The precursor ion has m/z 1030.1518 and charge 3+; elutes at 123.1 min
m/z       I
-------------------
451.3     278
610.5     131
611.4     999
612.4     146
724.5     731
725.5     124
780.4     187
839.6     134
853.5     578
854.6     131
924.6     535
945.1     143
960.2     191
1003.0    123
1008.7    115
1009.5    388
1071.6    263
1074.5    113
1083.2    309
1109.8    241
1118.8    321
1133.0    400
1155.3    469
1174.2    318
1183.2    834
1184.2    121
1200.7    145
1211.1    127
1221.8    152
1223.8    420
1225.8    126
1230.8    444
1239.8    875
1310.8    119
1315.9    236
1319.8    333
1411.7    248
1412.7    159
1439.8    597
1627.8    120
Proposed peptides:
  TSAAQAIHPGC[Carbamidomethyl]GFLSENM[Oxidation]EFAELC[Carbamidomethyl]K[TMTpro] 0.90
  TSAAQAIHP[Oxidation]GC[Carbamidomethyl]GFLSENMEFAELC[Carbamidomethyl]K[TMTpro] 0.10
The doubt is over which residue is modified.
Modified residues: carbamidomethylation on C11, oxidation on M18, carbamidomethylation on C24 and a TMTpro tag on K25 | Molecular formula: C126[13C]7H207N33[15N]2O43S3 | Theoretical neutral mass: 3087.4425 Da | Matched intensity: 82% | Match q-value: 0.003 | Protein: Methylcrotonoyl-CoA carboxylase subunit alpha, mitochondrial (MCCC1, Q96RQ3) | Location: 119-143 | Precursor neutral mass: 3087.434 Da
Peak labels (first sequence):
451.3 → y1
611.4 → y2
724.5 → y3
853.5 → y4
924.6 → y5
1071.6 → y6
1200.7 → y7
839.6 → y11++
1155.3 → y17++
1223.8 → y18++
1315.9 → y20++
780.4 → b8
1411.7 → b14
1627.8 → b16
945.1 → b18++
1009.5 → b19++
1083.2 → b20++
1118.8 → b21++
1183.2 → b22++
1239.8 → b23++
1319.8 → b24++
1109.8 → b21-H2O++
1174.2 → b22-H2O++
1230.8 → b23-H2O++
1310.8 → b24-H2O++
612.4 → y2 isotope
725.5 → y3 isotope
854.6 → y4 isotope
1412.7 → b14 isotope

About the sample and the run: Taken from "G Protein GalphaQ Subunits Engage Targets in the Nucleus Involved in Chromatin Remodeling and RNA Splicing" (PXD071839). The sample material stems from Homo sapiens. The sample: strain: HEK293A; material: cells; extract: streptavidin pulldown of biotinylated proteins; multiplexed conditions: Galphaq(Q209L)-TurboID, Galphaq(wild type)-TurboID, TurboID-CaaX control. The protease here was trypsin. Note that the data were acquired on Orbitrap Fusion with CID fragmentation. Expect fragment mass errors of up to 0.5 m/z.